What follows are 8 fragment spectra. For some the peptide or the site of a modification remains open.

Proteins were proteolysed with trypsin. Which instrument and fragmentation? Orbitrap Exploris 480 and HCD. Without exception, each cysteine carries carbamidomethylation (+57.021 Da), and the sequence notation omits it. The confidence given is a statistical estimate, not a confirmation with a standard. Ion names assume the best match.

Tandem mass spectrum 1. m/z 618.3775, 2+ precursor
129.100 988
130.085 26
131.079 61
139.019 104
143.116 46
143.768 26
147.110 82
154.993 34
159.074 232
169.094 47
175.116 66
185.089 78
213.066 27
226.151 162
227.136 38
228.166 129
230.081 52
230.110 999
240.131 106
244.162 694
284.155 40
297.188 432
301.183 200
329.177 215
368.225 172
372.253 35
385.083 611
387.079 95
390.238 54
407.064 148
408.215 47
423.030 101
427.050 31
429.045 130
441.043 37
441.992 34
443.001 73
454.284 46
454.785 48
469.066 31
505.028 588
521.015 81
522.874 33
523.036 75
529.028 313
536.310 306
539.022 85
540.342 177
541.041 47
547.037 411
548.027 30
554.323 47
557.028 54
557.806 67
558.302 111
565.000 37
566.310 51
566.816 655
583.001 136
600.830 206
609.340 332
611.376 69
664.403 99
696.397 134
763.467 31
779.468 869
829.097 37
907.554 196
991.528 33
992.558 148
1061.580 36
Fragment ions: no assignments
Possible identities: none found

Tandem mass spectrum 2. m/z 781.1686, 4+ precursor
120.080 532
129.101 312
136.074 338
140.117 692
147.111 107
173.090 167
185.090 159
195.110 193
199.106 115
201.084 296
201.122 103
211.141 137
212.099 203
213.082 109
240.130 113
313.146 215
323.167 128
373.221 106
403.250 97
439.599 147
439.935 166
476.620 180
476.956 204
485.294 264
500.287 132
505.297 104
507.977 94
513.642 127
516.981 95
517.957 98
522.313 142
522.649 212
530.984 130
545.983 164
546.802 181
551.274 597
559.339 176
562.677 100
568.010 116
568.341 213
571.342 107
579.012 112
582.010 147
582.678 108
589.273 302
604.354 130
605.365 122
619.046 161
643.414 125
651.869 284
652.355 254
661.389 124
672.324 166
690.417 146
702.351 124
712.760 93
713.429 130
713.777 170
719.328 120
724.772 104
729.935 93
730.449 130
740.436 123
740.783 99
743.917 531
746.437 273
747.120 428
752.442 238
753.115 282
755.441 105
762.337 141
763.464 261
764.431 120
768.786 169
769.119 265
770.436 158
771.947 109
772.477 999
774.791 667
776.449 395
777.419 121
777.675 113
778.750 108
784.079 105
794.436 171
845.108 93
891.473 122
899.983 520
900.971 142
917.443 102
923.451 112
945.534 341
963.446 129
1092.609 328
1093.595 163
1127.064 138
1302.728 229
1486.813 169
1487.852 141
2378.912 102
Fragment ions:
551.274  PPQLD internal
120.080  imm(F)
743.917  y15 2+
899.983  y18 2+
945.534  y10
1092.609  y11
129.101  y1-H2O
201.084  b2
651.869  y13 2+
1302.728  y13
313.146  PNT internal
546.802  y11 2+
794.436  y16 2+
1486.813  y15
173.090  a2
672.324  b7
323.167  PPQ internal
643.414  y6
891.473  y18-NH3 2+
147.111  y1
Possible identities:
- AEAPVGFTPPQLDPNTPSPIFGGSTGGLLRK (confidence 90%)

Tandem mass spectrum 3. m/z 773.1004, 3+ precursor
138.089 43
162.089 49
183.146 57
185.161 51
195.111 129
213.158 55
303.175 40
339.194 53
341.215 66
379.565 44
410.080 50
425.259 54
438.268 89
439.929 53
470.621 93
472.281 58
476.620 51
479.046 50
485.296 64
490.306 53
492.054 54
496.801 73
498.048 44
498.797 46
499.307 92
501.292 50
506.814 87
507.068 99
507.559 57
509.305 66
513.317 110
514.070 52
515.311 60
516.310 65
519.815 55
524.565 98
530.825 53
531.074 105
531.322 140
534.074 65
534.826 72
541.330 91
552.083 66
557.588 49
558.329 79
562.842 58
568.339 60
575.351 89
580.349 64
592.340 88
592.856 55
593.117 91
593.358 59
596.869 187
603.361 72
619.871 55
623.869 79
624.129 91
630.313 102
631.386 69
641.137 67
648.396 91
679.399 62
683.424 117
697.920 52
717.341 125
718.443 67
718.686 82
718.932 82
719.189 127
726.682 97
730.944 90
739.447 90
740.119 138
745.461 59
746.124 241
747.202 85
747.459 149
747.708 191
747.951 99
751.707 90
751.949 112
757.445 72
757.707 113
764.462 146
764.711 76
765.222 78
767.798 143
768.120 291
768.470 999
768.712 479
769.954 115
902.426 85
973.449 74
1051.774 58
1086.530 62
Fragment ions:
717.341  y6
630.313  y5
438.268  b4
902.426  y8
341.215  b3
213.158  b2
185.161  a2
303.175  y2
Possible identities:
- IVQPIPVGALATALANASPTEQR (confidence 90%)

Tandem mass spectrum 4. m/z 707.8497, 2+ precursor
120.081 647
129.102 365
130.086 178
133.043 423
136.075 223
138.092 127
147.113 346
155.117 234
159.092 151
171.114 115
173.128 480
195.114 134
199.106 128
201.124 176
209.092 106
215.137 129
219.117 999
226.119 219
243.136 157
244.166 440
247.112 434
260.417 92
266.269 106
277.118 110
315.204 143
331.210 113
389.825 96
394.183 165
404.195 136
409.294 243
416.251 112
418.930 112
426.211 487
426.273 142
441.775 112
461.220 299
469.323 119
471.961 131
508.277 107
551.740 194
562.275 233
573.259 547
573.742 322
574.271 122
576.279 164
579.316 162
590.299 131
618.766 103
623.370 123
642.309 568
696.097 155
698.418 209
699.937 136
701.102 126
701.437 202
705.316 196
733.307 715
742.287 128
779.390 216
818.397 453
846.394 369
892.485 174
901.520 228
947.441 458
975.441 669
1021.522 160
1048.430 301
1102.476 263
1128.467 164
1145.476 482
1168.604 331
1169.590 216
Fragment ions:
219.117  a2
120.081  imm(F)
244.166  y2
247.112  b2
129.102  y1-H2O
147.113  y1
1168.604  y10
779.390  y7
130.086  y1-NH3
892.485  y8
394.183  b3
576.279  y10-NH3 2+
1021.522  y9
315.204  y3
416.251  y4
Possible identities:
- M[Oxidation]VFELFTDTAPK (confidence 75%)

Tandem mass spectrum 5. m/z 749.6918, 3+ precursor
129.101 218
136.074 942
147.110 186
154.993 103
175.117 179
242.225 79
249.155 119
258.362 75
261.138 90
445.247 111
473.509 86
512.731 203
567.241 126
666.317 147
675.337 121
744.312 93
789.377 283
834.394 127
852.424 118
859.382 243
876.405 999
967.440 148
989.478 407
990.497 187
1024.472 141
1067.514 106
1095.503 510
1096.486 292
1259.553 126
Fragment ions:
876.405  y8
136.074  imm(Y)
1095.503  b11
989.478  y9
789.377  y7
859.382  y8-NH3
512.731  b10 2+
175.117  y1
967.440  b9
666.317  b6
1024.472  b10
834.394  b8-H2O
567.241  b5
675.337  y6
852.424  b8
445.247  y4
Possible identities:
- SQVHDVSVDGAYLSNTENGVR (confidence 99%)

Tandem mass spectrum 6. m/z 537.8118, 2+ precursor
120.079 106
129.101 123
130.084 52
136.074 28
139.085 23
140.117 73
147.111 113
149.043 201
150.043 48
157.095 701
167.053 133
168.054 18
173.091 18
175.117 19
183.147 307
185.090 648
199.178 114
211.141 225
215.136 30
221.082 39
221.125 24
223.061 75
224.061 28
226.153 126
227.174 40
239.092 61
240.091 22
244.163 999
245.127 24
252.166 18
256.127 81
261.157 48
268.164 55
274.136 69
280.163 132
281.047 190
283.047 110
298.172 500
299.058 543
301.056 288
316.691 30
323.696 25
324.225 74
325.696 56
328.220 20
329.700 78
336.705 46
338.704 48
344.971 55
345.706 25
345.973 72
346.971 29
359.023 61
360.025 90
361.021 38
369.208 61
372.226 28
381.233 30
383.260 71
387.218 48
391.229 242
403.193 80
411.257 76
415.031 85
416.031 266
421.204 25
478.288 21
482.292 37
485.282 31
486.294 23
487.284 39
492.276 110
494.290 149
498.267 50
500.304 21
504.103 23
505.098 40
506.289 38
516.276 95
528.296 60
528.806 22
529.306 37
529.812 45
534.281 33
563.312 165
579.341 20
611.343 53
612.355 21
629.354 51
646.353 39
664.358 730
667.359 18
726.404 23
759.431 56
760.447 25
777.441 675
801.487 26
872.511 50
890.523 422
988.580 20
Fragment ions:
244.163  y2
664.358  y6
157.095  a2
777.441  y7
185.090  b2
298.172  b3
890.523  y8
183.147  PL-CO internal
391.229  y3
211.141  PL internal
563.312  y5
494.290  y9 2+
280.163  b3-H2O
226.153  y2-H2O
129.101  y1-H2O
199.178  LL-CO internal
147.111  y1
492.276  y4
120.079  imm(F)
256.127  TAT-H2O internal
411.257  b4
324.225  PLL internal
383.260  a4
274.136  TAT internal
759.431  y7-H2O
130.084  y1-NH3
872.511  y8-H2O
387.218  LTAT internal
227.174  LL internal
646.353  y6-H2O
485.282  y9-H2O 2+
215.136  LT internal
421.204  TATF internal
245.127  FP internal
528.806  p-H2O 2+
328.220  LLT internal
173.091  TA internal
Possible identities:
- SPLLTATFPK (confidence 75%)

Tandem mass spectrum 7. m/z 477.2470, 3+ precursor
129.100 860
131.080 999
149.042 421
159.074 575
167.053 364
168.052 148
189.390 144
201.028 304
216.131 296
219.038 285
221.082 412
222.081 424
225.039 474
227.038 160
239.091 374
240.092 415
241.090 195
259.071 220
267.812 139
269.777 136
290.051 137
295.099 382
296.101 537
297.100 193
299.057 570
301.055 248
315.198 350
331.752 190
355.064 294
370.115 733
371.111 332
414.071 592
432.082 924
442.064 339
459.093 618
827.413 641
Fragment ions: no assignments
Possible identities: unidentified

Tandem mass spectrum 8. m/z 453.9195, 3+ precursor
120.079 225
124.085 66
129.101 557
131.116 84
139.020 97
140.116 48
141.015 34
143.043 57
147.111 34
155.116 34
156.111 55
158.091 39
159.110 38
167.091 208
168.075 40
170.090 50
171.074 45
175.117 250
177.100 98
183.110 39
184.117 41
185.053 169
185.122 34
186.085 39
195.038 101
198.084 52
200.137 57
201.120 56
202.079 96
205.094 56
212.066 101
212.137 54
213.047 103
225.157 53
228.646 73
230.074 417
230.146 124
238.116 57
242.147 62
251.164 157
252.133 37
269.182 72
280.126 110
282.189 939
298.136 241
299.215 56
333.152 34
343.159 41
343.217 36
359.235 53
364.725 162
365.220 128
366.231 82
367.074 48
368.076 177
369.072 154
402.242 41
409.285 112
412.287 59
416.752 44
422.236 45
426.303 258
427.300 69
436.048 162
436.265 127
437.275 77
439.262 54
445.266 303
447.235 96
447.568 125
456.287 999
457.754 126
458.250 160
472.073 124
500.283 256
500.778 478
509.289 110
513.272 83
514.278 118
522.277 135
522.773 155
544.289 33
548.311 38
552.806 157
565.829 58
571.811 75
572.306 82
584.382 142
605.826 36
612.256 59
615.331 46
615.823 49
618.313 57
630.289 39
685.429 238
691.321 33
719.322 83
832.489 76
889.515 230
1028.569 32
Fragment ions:
456.287  y4
500.778  y9-NH3 2+
230.074  b2
445.266  y8 2+
500.283  y9-H2O 2+
175.117  y1
685.429  y6
889.515  y8
120.079  imm(F)
584.382  y5
509.289  y9 2+
213.047  b2-NH3
212.066  b2-H2O
202.079  a2
832.489  y7
228.646  y4 2+
565.829  y10 2+
439.262  y4-NH3
359.235  y3
416.752  y7 2+
343.159  b3
158.091  y1-NH3
343.217  y6 2+
333.152  QGF internal
Possible identities:
- DNIQGFTKPAIR (confidence 75%)